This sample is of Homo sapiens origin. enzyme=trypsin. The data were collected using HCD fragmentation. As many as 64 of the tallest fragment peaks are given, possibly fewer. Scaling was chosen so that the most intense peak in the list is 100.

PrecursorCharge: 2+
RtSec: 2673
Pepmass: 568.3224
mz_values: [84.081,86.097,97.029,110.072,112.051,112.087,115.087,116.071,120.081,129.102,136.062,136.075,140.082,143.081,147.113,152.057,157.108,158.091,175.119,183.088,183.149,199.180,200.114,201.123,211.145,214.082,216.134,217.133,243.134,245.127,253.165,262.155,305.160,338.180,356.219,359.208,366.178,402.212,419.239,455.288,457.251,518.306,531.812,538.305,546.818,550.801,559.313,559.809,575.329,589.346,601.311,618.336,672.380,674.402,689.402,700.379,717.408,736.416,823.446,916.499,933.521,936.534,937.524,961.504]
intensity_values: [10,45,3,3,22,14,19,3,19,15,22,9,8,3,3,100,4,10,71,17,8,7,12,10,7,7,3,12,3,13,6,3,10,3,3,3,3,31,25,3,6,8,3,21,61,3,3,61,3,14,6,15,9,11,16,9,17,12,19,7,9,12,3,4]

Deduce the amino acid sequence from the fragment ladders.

For precursor m/z 568.3224 and charge 2+: neutral mass 1134.630 Da.

Start at 19.018 (water plus a proton) and follow the y series from the C-terminus:
y1 175.119: +156.101 = R
y3 419.239: +244.120 = a mass that would fit F + P, or L/I + M
y4 518.306: +99.067 = V
y5 589.346: +71.040 = A
y6 736.416: +147.070 = F
y7 823.446: +87.030 = S
y8 936.534: +113.088 = L/I
Whole peptide (MH+) minus the last y ion: 199.10 = a mass that would fit A + Q

Start at 1.007 (a proton) and follow the b series from the N-terminus:
b 200.114: +199.107 = a mass that would fit A + Q
b 618.336: +418.222 = residues not identified by this step
b 717.408: +99.072 = V
Last b ion to whole peptide (MH+, less water): 400.22 = residues not identified by this step

These steps get as far as <gap 199.107>LSFAV<gap 244.120>R, leaving the gaps open. Mass does not tell L from I, so L stands for either.

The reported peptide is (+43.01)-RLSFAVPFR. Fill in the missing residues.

- (+43.01)-R: calculated 199.107, observed 199.107
- PF: calculated 244.121, observed 244.120
Total: 1134.630 Da calculated, 1134.630 Da from the precursor.

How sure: almost certain, 99%
Ions assigned: imm L/I = 86.097, imm R-NH3 = 112.087, imm F = 120.081, y1-H2O = 157.108, y1-NH3 = 158.091, y1 = 175.119, b1 = 200.114, internal LS = 201.123, internal PF-CO = 217.133, internal PF = 245.127, y2-NH3 = 305.160, b6++ = 359.208, y3-NH3 = 402.212, y3 = 419.239, y4 = 518.306, parent-H2O++ = 559.313, parent-NH3++ = 559.809, y5 = 589.346, b5-NH3 = 601.311, b5 = 618.336, b6-NH3 = 700.379, b6 = 717.408, y6 = 736.416, y7 = 823.446, y8 = 936.534